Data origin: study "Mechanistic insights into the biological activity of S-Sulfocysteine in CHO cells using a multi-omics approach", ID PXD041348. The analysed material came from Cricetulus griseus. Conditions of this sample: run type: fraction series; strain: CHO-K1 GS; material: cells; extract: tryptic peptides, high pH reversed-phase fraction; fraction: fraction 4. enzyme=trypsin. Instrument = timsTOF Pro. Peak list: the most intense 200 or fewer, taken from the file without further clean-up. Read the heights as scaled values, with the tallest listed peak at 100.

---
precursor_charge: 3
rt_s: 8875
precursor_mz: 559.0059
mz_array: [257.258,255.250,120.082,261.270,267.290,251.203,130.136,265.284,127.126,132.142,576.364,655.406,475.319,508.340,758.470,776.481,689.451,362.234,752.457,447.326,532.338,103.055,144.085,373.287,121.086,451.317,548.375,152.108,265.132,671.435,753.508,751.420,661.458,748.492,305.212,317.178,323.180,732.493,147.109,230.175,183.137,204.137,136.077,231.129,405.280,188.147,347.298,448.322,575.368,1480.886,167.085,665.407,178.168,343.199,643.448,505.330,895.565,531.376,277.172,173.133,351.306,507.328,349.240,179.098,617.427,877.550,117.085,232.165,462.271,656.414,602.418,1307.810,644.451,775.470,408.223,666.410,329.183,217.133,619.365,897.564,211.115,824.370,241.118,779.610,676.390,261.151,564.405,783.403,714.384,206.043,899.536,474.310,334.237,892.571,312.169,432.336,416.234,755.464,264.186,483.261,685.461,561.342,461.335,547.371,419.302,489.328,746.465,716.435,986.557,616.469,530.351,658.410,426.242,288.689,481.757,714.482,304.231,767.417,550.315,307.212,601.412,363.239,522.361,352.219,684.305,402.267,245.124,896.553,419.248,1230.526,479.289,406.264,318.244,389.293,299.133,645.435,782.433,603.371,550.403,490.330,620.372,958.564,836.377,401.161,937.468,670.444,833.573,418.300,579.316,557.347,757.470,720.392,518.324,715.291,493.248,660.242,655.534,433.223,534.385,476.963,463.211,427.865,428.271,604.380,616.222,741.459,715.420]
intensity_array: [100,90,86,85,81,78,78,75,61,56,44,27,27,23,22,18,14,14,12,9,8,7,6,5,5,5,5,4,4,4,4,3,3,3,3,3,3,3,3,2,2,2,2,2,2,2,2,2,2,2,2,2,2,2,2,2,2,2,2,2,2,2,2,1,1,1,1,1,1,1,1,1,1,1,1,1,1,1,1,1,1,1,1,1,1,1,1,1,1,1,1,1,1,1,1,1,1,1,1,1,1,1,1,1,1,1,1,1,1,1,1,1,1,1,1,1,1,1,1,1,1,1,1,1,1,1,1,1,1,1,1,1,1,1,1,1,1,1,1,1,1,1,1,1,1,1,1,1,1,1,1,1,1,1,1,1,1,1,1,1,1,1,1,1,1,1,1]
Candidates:
#1 [TMTpro]-GLTISFPFGK[TMTpro] (very strong, 99%)
Formula: C68[13C]14H129N13[15N]4O19
Explained intensity: 44%
Backbone bonds with an ion: 9 of 9
Precursor neutral mass: 1673.996 Da
Order not shown by the fragments: none
Fragment assignments: 120.082 Imm-F, 121.086 Imm-F 13C, 127.126 reporter, 130.136 reporter, 132.142 reporter, 305.212 whole tag, 334.237 a1, 362.234 b1, 363.239 b1 13C, 447.326 a2, 451.317 y1, 475.319 b2, 490.330 y2-H2O, 508.340 y2, 548.375 a3, 576.364 b3, 655.406 y3, 656.414 y3 13C, 661.458 a4, 671.435 b4-H2O, 689.451 b4, 752.457 y4, 758.470 b5-H2O, 776.481 b5, 899.536 y5, 986.557 y6